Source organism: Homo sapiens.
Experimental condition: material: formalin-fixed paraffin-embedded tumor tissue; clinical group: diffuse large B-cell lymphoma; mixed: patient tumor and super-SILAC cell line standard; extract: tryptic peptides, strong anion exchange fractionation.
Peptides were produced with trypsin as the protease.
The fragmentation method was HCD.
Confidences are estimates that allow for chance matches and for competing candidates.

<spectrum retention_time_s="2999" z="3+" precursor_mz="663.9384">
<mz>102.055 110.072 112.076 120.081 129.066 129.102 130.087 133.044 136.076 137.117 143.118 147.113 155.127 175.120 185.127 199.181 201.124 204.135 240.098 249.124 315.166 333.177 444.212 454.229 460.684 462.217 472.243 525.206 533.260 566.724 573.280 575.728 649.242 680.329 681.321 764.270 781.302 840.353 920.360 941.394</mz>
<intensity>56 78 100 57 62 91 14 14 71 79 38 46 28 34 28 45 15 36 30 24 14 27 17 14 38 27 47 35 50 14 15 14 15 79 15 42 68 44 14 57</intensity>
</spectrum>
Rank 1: [Acetyl]-C[Carbamidomethyl]C[Carbamidomethyl]KADDKETC[Carbamidomethyl]FAEEGK (very high)
PTMs: acetylation on the N-terminus, carbamidomethylation on C1, carbamidomethylation on C2 and carbamidomethylation on C10; Explained intensity: 47%; Backbone bonds with an ion: 9 of 15; Species: Homo sapiens; Neutral mass: 1988.793 Da; Order taken from the database: C1-K7
Assigned peaks: 102.055 imm(E); 120.081 imm(F); 129.102 y_1-H2O; 130.087 y_1-NH3; 133.044 imm(C(cam)); 147.113 y_1; 204.135 y_2; 315.166 y_3-H2O; 333.177 y_3; 444.212 y_4-H2O; 460.684 b_7 2+; 462.217 y_4; 525.206 b_8 2+; 533.260 y_5; 566.724 b_9-H2O 2+; 575.728 b_9 2+; 680.329 y_6; 840.353 y_7; 920.360 b_7; 941.394 y_8